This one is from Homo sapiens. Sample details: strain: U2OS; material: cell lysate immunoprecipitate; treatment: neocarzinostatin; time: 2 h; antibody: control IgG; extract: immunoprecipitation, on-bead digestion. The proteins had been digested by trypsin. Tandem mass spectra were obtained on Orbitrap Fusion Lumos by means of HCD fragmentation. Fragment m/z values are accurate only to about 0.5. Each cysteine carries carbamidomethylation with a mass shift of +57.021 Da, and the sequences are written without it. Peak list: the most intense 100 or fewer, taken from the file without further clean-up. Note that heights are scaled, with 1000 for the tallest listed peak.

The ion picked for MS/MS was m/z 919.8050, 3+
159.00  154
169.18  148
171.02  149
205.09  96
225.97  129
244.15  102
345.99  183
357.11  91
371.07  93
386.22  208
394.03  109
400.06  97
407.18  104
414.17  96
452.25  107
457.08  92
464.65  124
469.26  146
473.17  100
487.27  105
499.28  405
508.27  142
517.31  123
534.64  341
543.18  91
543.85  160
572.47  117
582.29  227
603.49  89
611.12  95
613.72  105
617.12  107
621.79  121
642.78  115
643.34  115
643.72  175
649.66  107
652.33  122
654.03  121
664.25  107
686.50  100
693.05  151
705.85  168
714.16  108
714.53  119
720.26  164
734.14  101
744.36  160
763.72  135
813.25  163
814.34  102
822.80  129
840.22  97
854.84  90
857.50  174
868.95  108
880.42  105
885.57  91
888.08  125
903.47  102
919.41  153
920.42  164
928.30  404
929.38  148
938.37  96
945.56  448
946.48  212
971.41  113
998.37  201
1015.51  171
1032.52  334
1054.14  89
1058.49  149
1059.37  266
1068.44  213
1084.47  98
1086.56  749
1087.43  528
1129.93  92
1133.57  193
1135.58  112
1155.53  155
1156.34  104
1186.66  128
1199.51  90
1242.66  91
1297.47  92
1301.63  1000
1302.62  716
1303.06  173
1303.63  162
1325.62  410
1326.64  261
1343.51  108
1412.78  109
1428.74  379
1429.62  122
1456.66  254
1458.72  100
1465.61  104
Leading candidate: RTQPSSGVDSAVGTLPATSPQSTSVQAK
How sure: very strong, 99%
Monoisotopic mass: 2756.3941 Da | Mass error: -0.3 ppm | Explained intensity: 40% | Cleavages seen: 10 of 27 | From protein: Treacle protein (TCOF1, Q13428) | Position in protein: 1093-1120 | Taxon: Homo sapiens | Residues the ladder does not order: R1-Q3, P4-V8, V12-G13, T14-L15, P16-A17, P20-K28
Peak annotations:
1301.63	y13
1086.56	b11
1302.62	y13 13C
1087.43	b11 13C
945.56	y9
1325.62	b14-H2O
928.30	b9
1032.52	y10
1326.64	b14-H2O 13C
1456.66	b15
946.48	y9 13C
386.22	b3
1133.57	y11
1015.51	b10
543.85	b11++
1058.49	a11
929.38	b9 13C
508.27	b10++
1186.66	y25++ or y12-H2O
621.79	b13++
407.18	b8++
1242.66	b13
1054.14	b22-H2O++